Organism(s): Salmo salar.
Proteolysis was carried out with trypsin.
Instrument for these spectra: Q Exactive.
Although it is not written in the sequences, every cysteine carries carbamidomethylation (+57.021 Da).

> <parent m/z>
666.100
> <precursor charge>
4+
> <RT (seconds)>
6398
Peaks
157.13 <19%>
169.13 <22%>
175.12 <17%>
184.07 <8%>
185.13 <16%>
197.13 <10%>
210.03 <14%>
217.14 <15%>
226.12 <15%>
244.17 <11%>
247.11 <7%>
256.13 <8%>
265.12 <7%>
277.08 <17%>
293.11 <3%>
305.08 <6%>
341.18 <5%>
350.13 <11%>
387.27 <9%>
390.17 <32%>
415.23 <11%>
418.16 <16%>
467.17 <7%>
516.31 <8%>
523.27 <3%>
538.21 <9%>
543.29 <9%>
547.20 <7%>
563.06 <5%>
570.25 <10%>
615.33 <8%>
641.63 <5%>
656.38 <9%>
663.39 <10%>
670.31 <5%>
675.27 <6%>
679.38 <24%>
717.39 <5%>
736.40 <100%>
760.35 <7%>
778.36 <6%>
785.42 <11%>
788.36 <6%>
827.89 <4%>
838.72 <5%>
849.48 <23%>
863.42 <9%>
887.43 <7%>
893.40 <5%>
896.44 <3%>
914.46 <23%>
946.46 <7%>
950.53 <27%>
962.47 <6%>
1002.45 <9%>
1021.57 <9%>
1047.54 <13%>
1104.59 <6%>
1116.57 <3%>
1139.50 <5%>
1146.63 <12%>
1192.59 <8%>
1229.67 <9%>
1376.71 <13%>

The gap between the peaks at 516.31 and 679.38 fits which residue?
A difference of 163.07 is observed; it matches tyrosine (Y), residue mass 163.06.

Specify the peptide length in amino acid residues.
Residue count: 24.

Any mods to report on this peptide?
No modification to report.

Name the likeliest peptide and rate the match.
* LAVELHPTGEVTEYTATIGYEIVR (99%)

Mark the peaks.
175.12 → y1
387.27 → y3
516.31 → y4
679.38 → y5
736.40 → y6
849.48 → y7
950.53 → y8
1021.57 → y9
185.13 → b2
663.39 → b6
1047.54 → b10
1146.63 → b11
1376.71 → b13
1104.59 → y10-H2O
1116.57 → y20-NH3++
1229.67 → b12-H2O
615.33 → b12-H2O++
157.13 → a2
247.11 → int. YT-H2O
256.13 → int. PTG
265.12 → int. YT
293.11 → int. EY
350.13 → int. GYE

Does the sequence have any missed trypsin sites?
None were missed.

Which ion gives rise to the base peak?
The ion y6 accounts for m/z 736.40: the last 6 residues (GYEIVR), charge 1+.

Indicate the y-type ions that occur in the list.
y1, y3, y4, y5, y6, y7, y8 and y9.

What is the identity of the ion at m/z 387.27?
mz=387.27; ion=y3; description=the last 3 residues (IVR), charge 1+